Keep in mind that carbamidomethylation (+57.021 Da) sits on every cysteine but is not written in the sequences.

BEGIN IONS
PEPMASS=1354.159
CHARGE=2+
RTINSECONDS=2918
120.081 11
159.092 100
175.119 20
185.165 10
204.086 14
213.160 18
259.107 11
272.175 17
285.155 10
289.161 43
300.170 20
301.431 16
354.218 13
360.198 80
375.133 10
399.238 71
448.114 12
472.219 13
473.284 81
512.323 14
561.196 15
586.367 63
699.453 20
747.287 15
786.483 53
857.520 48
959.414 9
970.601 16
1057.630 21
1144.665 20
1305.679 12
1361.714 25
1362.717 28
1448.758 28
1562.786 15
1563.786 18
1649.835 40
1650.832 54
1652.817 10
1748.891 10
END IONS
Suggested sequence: VLWLGDCDVSNSGCSSLASLLLANR
Assignment confidence: 99%
Modifications: only the fixed ones
Formula: C114H187N33O39S2
Share of listed intensity explained: 89%
Backbone bonds with an ion: 19 of 24
Protein: Ribonuclease inhibitor (RNH1, A0A3Q2GW51)
Protein's organism: Equus caballus
Order taken from the database: V1-L2, G5-D8, G13-C14
Peak labels:
ion	m/z
imm W	159.092
y1	175.119
a2	185.165
b2	213.160
int. LW-CO	272.175
y2	289.161
int. LW	300.170
y3	360.198
int. CDV	375.133
b3	399.238
int. GDCD	448.114
int. WLGD	472.219
y4	473.284
b4	512.323
y5	586.367
y6	699.453
y7	786.483
y8	857.520
b8	959.414
y9	970.601
y10	1057.630
y11	1144.665
y13	1361.714
y13 isotope	1362.717
y14	1448.758
y15	1562.786
y15 isotope	1563.786
y16	1649.835
y16 isotope	1650.832
y17	1748.891

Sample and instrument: Source species: Equus caballus. The sample: material: embryo (conceptus). Digested with trypsin. Instrument = Q Exactive HF; fragmentation = HCD.